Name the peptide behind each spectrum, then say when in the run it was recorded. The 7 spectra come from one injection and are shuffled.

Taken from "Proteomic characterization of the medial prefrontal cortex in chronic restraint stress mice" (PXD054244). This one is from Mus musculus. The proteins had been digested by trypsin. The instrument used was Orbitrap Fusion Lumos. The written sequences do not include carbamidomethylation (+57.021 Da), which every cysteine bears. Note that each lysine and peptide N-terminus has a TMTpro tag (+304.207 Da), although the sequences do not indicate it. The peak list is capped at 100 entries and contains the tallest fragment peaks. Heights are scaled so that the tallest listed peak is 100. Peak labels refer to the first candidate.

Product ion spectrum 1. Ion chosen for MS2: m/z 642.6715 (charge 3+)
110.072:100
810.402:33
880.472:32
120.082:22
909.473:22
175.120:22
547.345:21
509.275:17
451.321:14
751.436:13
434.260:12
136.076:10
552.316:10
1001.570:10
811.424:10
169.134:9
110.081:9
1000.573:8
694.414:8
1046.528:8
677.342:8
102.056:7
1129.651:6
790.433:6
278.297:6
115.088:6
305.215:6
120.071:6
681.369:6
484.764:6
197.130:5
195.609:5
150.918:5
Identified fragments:
mz,ion
175.120,y1 +R
552.316,y4 +ITY
810.402,y6 +EE
909.473,y7 +V
1046.528,y8 +H
434.260,b1 +E
547.345,b2 +L
694.414,b3 +F
751.436,b4 +G
880.472,b5 +E
509.275,b6²⁺ +H
102.056,imm. E
110.072,imm. H
120.082,imm. F
136.076,imm. Y
305.215,intact tag
Assignment: ELFGEHVEEITYR
ID confidence: 99%
Recorded at 39.7 min

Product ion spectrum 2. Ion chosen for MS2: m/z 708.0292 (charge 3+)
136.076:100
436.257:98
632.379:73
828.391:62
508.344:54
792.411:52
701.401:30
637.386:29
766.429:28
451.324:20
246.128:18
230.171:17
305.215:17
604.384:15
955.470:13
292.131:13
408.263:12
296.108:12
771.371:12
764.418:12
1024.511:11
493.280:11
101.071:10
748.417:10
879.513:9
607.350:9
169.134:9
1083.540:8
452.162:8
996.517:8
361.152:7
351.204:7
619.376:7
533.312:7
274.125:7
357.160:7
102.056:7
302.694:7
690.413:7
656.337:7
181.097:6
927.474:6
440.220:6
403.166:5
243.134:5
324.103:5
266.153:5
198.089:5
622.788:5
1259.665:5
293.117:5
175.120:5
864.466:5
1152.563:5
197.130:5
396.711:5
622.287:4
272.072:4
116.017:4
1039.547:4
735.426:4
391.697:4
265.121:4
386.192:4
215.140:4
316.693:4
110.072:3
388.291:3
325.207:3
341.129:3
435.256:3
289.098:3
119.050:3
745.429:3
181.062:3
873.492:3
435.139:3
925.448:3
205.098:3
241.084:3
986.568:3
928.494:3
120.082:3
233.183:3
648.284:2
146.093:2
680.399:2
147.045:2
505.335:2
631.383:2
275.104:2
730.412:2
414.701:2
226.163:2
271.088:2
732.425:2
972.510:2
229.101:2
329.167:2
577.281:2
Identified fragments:
mz,ion
451.324,y1 +K
226.163,y1²⁺
508.344,y2 +G
637.386,y3 +E
766.429,y4 +E
879.513,y5 +L
1039.547,y6 +C
436.257,b1 +M
533.312,b2 +P
632.379,b3 +V
792.411,b4 +C
955.470,b5 +Y
1083.540,b6 +Q
619.376,y3-H2O
748.417,y4-H2O
408.263,a1
604.384,a3
764.418,a4
927.474,a5
169.134,int PV-CO
197.130,int PV
215.140,int LE-CO
243.134,int LE
246.128,int CL-CO
274.125,int CL
289.098,int QC
292.131,int YQ
296.108,int CY-CO
324.103,int CY
357.160,int PVC
403.166,int CLE
452.162,int CYQ
648.284,int PVCYQ
101.071,imm. Q
102.056,imm. E
136.076,imm. Y
305.215,intact tag
Assignment: MPVCYQCLEEGK
ID confidence: 99%
Recorded at 40.9 min

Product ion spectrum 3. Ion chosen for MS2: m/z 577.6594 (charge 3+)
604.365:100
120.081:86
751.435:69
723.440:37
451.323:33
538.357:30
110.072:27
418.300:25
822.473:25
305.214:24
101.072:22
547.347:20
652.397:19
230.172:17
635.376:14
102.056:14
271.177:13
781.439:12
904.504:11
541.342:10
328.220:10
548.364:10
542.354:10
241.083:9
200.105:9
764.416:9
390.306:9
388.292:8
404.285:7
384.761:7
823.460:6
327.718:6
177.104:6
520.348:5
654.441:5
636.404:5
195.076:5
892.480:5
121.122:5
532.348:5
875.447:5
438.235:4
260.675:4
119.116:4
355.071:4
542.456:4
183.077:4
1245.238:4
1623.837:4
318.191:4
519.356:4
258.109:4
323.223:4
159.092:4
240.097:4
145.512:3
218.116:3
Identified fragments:
mz,ion
451.323,y1 +K
538.357,y2 +S
652.397,y3 +N
781.439,y4 +E
418.300,b1 +L
547.347,b2 +E
604.365,b3 +G
751.435,b4 +F
822.473,b5 +A
520.348,y2-H2O
260.675,y2-H2O²⁺
635.376,y3-NH3
318.191,y3-NH3²⁺
764.416,y4-NH3
892.480,y5-NH3
390.306,a1
723.440,a4
200.105,int AQ
240.097,int QE-H2O
258.109,int QE
101.072,imm. Q
102.056,imm. E
120.081,imm. F
305.214,intact tag
Assignment: LEGFAQENSK
ID confidence: 99%
Recorded at 36.1 min

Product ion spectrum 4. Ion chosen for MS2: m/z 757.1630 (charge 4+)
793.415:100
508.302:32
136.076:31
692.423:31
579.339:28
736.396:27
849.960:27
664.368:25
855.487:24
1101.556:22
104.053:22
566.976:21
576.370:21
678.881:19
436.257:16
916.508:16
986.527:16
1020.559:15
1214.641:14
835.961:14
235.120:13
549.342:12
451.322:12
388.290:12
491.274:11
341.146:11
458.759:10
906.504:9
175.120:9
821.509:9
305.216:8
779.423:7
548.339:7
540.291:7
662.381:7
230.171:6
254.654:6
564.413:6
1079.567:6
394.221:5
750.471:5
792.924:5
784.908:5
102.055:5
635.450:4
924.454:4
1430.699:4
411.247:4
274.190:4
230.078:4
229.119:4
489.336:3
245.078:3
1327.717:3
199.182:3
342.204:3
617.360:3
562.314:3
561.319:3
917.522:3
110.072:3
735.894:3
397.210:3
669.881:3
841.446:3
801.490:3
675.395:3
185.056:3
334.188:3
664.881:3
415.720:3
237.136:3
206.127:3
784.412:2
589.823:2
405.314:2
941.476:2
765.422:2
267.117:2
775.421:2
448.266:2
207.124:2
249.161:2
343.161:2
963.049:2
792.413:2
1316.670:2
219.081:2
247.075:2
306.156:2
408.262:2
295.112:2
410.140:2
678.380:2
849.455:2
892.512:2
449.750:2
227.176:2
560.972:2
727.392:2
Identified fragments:
mz,ion
175.120,y1 +R
274.190,y2 +V
411.247,y3 +H
206.127,y3²⁺
508.302,y4 +P
254.654,y4²⁺
579.339,y5 +A
692.423,y6 +L
855.487,y7 +Y
986.527,y8 +M
1101.556,y9 +D
1214.641,y10 +L
1327.717,y11 +L
436.257,b1 +M
549.342,b2 +L
664.368,b3 +D
793.415,b4 +E
924.454,b5 +M
678.881,b6²⁺ +K
736.396,b7²⁺ +D
849.960,b9²⁺ +NL
906.504,b10²⁺ +L
963.049,b11²⁺ +L
1020.559,b12²⁺ +D
394.221,y3-NH3
491.274,y4-NH3
562.314,y5-NH3
675.395,y6-NH3
669.881,b6-H2O²⁺
727.392,b7-H2O²⁺
784.412,b8-H2O²⁺
784.908,b8-NH3²⁺
841.446,b9-NH3²⁺
408.262,a1
765.422,a4
199.182,int LL-CO
207.124,int PH-CO
219.081,int DM-CO
227.176,int LL
229.119,int LD
230.078,int DN
235.120,int PH
237.136,int HV
245.078,int DE
247.075,int DM
267.117,int MY-CO
295.112,int MY
306.156,int APH
334.188,int PHV
342.204,int LLD
343.161,int DNL
410.140,int DMY
548.339,int KD
662.381,int KDN
102.055,imm. E
104.053,imm. M
110.072,imm. H
136.076,imm. Y
305.216,intact tag
Assignment: MLDEMKDNLLLDMYLAPHVR
ID confidence: 99%
Recorded at 58.0 min

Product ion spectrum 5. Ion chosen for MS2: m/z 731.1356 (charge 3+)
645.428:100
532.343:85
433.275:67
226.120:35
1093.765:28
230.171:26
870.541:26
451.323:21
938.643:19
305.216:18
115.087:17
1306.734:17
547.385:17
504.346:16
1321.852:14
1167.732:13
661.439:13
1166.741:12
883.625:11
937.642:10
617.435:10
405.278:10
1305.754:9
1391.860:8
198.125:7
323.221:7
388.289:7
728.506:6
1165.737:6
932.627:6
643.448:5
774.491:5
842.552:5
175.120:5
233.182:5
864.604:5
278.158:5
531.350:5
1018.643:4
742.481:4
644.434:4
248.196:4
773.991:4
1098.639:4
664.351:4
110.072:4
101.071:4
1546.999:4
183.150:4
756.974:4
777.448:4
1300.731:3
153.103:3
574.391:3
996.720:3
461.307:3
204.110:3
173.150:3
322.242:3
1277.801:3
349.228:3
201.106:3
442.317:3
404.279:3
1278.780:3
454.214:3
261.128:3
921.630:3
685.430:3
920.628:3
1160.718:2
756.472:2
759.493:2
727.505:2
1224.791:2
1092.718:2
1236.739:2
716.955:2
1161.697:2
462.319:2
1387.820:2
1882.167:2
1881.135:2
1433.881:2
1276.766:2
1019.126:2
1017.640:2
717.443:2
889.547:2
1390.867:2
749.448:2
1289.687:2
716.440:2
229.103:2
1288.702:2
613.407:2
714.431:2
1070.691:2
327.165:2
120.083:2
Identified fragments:
mz,ion
451.323,y1 +K
883.625,y2 +K
442.317,y2²⁺
996.720,y3 +I
1093.765,y4 +P
547.385,y4²⁺
1224.791,y5 +M
1321.852,y6 +P
661.439,y6²⁺
773.991,y8²⁺ +PQ
433.275,b1 +Q
532.343,b2 +V
645.428,b3 +L
742.481,b4 +P
870.541,b5 +Q
1098.639,b7 +PM
716.955,y7-NH3²⁺
405.278,a1
504.346,a2
617.435,a3
842.552,a5
198.125,int PQ-CO
201.106,int PM-CO
226.120,int PQ
229.103,int PM
454.214,int PQPM
643.448,int PIK
664.351,int PQPMPI
774.491,int MPIK
101.071,imm. Q
305.216,intact tag
Assignment: QVLPQPMPIKK
ID confidence: 99%
Recorded at 35.6 min

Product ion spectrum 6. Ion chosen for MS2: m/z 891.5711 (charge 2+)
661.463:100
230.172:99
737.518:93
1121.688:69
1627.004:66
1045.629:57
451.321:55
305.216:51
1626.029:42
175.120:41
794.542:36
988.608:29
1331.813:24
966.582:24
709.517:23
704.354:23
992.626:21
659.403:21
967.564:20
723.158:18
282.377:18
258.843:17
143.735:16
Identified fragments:
mz,ion
451.321,y1 +K
661.463,y3 +PL
988.608,y6 +PTE
1045.629,y7 +G
737.518,b1 +K
794.542,b2 +G
992.626,b4 +PT
1121.688,b5 +E
1331.813,b7 +PL
709.517,a1
305.216,intact tag
Assignment: KGPTEPLK
ID confidence: 98%
Recorded at 25.7 min

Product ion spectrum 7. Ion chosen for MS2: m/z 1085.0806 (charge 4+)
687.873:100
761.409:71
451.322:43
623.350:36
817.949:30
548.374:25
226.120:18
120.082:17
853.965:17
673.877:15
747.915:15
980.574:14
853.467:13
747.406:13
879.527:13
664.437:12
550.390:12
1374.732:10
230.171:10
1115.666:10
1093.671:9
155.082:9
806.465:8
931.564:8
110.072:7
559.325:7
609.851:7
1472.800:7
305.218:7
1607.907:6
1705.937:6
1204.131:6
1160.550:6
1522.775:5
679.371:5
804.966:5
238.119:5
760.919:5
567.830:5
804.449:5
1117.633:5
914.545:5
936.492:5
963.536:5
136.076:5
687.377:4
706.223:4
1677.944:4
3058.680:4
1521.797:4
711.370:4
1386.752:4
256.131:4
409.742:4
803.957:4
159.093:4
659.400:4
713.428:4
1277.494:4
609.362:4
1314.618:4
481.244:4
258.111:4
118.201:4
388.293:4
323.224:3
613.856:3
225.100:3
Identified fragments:
mz,ion
451.322,y1 +K
550.390,y2 +V
664.437,y3 +N
879.527,y5 +SQ
980.574,y6 +T
1093.671,y7 +I
1472.800,y10 +SYE
1204.131,y19²⁺
409.742,b4²⁺
931.564,b5 +I
1117.633,b6 +W
559.325,b6²⁺
623.350,b7²⁺ +Q
1374.732,b8 +E
687.873,b8²⁺
1521.797,b9 +F
761.409,b9²⁺
817.949,b10²⁺ +L
1705.937,b11 +A
853.467,b11²⁺
963.536,y6-NH3
1677.944,a11
155.082,int PG
225.100,int SH
226.120,int APG
238.119,int APS-H2O
256.131,int APS
258.111,int QE
481.244,int PGAPSA
110.072,imm. H
120.082,imm. F
136.076,imm. Y
159.093,imm. W
305.218,intact tag
853.965,b11²⁺+i
Assignment: RVEEIWQEFLAPGAPSAINLDSHSYEITSQNVK
ID confidence: 99%
Recorded at 56.0 min